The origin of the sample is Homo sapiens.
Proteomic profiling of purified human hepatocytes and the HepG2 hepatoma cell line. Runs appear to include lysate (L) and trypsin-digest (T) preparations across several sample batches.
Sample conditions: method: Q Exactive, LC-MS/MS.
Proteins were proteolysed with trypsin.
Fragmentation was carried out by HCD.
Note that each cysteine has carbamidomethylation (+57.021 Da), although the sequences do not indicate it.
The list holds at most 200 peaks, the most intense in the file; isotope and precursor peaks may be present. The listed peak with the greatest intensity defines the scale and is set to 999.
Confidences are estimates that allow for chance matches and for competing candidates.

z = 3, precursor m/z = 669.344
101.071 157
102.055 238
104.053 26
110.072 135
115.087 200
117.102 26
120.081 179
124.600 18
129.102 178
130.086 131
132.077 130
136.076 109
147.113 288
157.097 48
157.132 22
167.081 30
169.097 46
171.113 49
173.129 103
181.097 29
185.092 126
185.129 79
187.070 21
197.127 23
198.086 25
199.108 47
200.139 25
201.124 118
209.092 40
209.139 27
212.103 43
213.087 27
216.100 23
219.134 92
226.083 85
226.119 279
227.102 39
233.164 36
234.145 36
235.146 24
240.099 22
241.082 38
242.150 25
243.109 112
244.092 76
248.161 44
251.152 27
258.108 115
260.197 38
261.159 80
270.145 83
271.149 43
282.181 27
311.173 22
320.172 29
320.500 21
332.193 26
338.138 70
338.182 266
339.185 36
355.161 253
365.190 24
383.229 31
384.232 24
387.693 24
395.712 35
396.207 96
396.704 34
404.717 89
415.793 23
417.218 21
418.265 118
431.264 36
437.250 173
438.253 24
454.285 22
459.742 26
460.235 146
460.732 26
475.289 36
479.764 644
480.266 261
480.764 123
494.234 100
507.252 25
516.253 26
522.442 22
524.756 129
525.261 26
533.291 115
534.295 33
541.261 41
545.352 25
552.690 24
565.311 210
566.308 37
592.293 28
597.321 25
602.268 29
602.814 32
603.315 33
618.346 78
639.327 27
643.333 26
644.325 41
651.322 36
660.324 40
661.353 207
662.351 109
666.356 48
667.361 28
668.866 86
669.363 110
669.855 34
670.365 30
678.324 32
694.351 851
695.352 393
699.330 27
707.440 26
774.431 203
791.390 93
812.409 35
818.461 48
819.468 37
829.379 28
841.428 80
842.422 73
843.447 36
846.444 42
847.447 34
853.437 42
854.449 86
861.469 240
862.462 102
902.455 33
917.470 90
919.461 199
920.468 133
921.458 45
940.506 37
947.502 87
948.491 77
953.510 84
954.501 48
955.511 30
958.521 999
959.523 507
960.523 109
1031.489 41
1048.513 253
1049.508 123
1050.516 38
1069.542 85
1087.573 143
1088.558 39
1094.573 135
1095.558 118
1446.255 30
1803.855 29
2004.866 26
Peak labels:
m/z 101.071: immonium Q
m/z 102.055: immonium E
m/z 110.072: immonium H
m/z 129.102: y1-H2O
m/z 130.086: y1-NH3
m/z 147.113: y1
m/z 157.097: internal-PS-CO
m/z 167.081: internal-PS-H2O
m/z 173.129: a2
m/z 185.092: internal-PS
m/z 187.070: internal-DA
m/z 199.108: internal-EP-CO
m/z 201.124: b2
m/z 209.092: internal-EP-H2O
m/z 216.100: internal-QD-CO
m/z 226.119: internal-PQ
m/z 227.102: internal-EP
m/z 240.099: internal-QE-H2O
m/z 242.150: internal-LQ
m/z 244.092: internal-QD
m/z 251.152: internal-IH
m/z 258.108: internal-QE
m/z 260.197: y2
m/z 320.172: b3-H2O
m/z 338.182: b3
m/z 339.185: b3 13C
m/z 355.161: internal-QEP
m/z 387.693: b7-NH3(2+)
m/z 396.207: b7(2+)
m/z 396.704: b7(2+) 13C
m/z 418.265: y4
m/z 437.250: b4
m/z 438.253: b4 13C
m/z 460.235: b8(2+)
m/z 479.764: y9(2+)
m/z 480.266: y9(2+) 13C
m/z 480.764: y9(2+) 13C2
m/z 494.234: internal-HVQE
m/z 524.756: b9(2+)
m/z 525.261: b9(2+) 13C
m/z 533.291: y5
m/z 534.295: y5 13C
m/z 541.261: internal-PSLQD
m/z 565.311: b5
m/z 643.333: y6-H2O
m/z 644.325: y6-NH3
m/z 661.353: y6
m/z 662.351: y6 13C
m/z 666.356: a6
m/z 667.361: a6 13C
m/z 694.351: b6
m/z 695.352: b6 13C
m/z 774.431: y7
m/z 843.447: y8-H2O
m/z 861.469: y8
m/z 919.461: b8
m/z 920.468: b8 13C
m/z 921.458: b17-H2O(2+)
m/z 940.506: y9-H2O
m/z 958.521: y9
m/z 959.523: y9 13C
m/z 960.523: y9 13C2
m/z 1031.489: b9-NH3
m/z 1048.513: b9
m/z 1049.508: b9 13C
m/z 1050.516: b9 13C2
m/z 1069.542: y10-H2O
m/z 1087.573: y10
Top hit: SIHVQEPQEPSLQDASLK
Estimated confidence: high, 99%
Runners-up: -
Modified residues: none; Elemental formula: C86H140N24O31; Cleavages seen: 15 of 17; Protein match: Bridge-like lipid transfer protein family member 1 (BLTP1, Q2LD37); Protein positions: 4821-4838; Observed mass: 2005.010 Da